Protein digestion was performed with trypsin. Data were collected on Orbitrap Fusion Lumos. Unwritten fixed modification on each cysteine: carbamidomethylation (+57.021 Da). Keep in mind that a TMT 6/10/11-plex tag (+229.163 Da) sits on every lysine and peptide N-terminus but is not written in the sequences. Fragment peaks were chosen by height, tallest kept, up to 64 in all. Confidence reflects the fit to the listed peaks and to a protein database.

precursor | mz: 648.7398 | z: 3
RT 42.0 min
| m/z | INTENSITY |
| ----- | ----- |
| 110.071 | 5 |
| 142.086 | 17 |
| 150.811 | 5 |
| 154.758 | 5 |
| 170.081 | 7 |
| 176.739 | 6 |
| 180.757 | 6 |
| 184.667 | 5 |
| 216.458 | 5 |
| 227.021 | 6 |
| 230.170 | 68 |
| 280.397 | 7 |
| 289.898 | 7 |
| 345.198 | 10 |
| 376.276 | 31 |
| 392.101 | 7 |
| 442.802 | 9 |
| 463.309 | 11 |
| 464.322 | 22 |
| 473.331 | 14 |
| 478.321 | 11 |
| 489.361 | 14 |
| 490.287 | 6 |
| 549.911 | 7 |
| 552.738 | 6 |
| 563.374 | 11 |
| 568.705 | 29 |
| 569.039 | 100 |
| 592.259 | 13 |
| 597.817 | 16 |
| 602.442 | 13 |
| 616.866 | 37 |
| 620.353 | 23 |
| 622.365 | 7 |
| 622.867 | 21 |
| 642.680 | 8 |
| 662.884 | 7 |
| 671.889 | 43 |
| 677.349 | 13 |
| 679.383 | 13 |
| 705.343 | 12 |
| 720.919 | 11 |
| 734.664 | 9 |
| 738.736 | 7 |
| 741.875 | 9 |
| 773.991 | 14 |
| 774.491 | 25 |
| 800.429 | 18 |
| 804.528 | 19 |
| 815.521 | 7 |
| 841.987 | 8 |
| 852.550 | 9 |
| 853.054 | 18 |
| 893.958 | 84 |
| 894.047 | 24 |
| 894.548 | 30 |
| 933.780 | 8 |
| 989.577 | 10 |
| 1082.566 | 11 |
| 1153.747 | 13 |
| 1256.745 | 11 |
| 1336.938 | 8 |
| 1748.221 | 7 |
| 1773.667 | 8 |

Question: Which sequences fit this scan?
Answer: TKPVAGGTGDIIK, high

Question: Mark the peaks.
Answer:
230.170,cleaved tag
376.276,y1
442.802,b4++
478.321,b5++
489.361,y2
602.442,y3
662.884,b10-H2O++
671.889,b10++
774.491,y5
989.577,y8
1256.745,y11

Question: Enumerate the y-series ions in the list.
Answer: y1, y2, y3, y5, y8 and y11.

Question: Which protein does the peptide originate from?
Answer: GRIP domain-containing protein (GCC2, A0ABI7VZH0), residues 92 to 104.